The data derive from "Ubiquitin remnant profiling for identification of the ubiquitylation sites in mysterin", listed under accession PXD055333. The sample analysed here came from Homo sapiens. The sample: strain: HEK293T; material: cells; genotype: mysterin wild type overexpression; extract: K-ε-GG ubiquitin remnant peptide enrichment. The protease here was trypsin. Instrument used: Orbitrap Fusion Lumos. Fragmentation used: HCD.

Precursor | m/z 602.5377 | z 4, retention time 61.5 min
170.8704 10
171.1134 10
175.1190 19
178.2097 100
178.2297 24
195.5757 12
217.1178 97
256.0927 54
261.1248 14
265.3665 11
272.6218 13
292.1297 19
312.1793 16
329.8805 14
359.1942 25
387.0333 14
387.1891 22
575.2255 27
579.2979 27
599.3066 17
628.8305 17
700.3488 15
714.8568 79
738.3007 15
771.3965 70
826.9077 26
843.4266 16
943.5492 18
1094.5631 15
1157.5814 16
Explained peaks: {"y1": 175.1190, "y2": 312.1793, "y4": 599.3066, "y5": 700.3488, "y8": 1157.5814, "y8(2+)": 579.2979, "y9(2+)": 628.8305, "y11(2+)": 714.8568, "y12(2+)": 771.3965, "b6": 575.2255, "b7": 738.3007, "y13-NH3(2+)": 826.9077, "int. LG": 171.1134, "int. YQ": 292.1297}
Sequence: SGDSEVYQLGDVSQK[GG]TTWHR (almost certain)
PTMs: a diglycine remnant of ubiquitin on K15 | Calculated monoisotopic mass: 2406.1200 Da | Precursor error: +0.7 ppm | Share of listed intensity explained: 45% | Bond coverage: 10 of 19 | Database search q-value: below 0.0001 | From protein: Single-stranded DNA-binding protein, mitochondrial (SSBP1, Q04837) | Order taken from the database: S1-V6, G10-D11, S13-K15, T17-W18